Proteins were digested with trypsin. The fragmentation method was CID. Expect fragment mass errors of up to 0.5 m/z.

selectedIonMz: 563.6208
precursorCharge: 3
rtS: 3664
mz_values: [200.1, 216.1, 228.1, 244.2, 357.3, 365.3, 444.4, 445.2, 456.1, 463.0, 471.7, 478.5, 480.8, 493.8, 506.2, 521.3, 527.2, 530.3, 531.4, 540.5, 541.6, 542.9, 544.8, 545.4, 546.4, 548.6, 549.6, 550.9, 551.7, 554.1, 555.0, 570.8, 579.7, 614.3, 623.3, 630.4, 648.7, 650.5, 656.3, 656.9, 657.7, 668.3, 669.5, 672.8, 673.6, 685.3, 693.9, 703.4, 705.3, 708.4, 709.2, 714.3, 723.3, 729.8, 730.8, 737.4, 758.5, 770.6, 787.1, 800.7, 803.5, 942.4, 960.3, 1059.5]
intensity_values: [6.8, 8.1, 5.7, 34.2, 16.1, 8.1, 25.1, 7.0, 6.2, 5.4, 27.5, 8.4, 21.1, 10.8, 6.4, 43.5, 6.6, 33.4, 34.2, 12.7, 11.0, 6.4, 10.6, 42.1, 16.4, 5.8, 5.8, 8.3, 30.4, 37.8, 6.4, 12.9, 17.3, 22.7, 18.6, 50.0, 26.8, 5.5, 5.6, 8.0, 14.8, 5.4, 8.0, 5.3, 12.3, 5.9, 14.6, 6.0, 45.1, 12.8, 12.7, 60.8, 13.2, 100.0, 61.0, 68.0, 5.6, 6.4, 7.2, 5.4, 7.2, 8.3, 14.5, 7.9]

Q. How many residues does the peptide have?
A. 16 residues long.

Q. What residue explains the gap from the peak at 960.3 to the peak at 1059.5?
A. The distance between the peaks is 99.2, which fits the residue mass of valine (V), 99.1.

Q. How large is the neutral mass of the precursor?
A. In daltons, 1687.841, from (m/z − 1.00728) × 3.

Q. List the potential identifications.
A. NTSSSPEWAVVSSLPK
Match confidence: 0.99

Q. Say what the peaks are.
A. b(2) at 216.1 | y(2) at 244.2 | y(3) at 357.3 | y(7)^2 at 365.3 | y(4) at 444.4 | b(9)-18^2 at 471.7 | b(9)^2 at 480.8 | y(9)^2 at 493.8 | b(10)-18^2 at 521.3 | b(10)^2 at 530.3 | y(5) at 531.4 | b(11)-18^2 at 570.8 | b(11)^2 at 579.7 | b(12)-18^2 at 614.3 | b(12)^2 at 623.3 | y(6) at 630.4 | y(12)^2 at 650.5 | y(13)^2 at 693.9 | b(7) at 703.4 | b(14)-18^2 at 714.3 | y(14)^2 at 737.4 | y(8) at 800.7 | b(9)-18 at 942.4 | b(9) at 960.3 | b(10) at 1059.5

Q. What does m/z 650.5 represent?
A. That peak, m/z 650.5, is y(12)^2: the last 12 residues (SPEWAVVSSLPK), charge 2+.

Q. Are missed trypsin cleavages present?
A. No missed cleavages.

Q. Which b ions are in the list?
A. b2, b7, b9, b10, b11 and b12.